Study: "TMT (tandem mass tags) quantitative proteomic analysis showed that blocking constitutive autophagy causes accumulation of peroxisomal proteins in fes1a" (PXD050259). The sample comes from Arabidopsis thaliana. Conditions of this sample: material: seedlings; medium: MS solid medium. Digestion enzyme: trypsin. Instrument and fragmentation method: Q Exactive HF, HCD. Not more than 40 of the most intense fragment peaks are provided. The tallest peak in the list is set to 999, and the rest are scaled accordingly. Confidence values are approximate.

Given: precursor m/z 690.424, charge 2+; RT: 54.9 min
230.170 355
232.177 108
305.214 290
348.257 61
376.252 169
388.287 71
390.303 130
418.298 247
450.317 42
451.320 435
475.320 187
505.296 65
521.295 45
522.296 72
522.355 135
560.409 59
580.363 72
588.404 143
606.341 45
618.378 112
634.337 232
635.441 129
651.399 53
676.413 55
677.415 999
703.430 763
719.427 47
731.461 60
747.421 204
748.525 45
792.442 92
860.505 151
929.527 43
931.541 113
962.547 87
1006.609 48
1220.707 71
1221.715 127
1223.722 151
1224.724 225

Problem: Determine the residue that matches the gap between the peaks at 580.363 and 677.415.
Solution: The gap is 97.052, which matches proline (P), residue mass 97.053.

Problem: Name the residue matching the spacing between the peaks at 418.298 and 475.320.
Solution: The gap equals 57.022 and corresponds to glycine (G), which has a residue mass of 57.021.

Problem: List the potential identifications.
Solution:
1. (tmtpro)-LGLDPEK(tmtpro) (high, 99%)

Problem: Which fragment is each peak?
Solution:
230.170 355 ?
232.177 108 ?
305.214 290 intact tag
348.257 61 ?
376.252 169 ?
388.287 71 ?
390.303 130 a1
418.298 247 b1
450.317 42 ?
451.320 435 y1
475.320 187 b2
505.296 65 ?
521.295 45 ?
522.296 72 ?
522.355 135 ?
560.409 59 a3
580.363 72 y2
588.404 143 b3
606.341 45 ?
618.378 112 ?
634.337 232 ?
635.441 129 ?
651.399 53 ?
676.413 55 ?
677.415 999 y3
703.430 763 b4
719.427 47 ?
731.461 60 ?
747.421 204 ?
748.525 45 ?
792.442 92 y4
860.505 151 ?
929.527 43 b6
931.541 113 ?
962.547 87 y6
1006.609 48 ?
1220.707 71 ?
1221.715 127 ?
1223.722 151 ?
1224.724 225 ?

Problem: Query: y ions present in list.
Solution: y1, y2, y3, y4 and y6.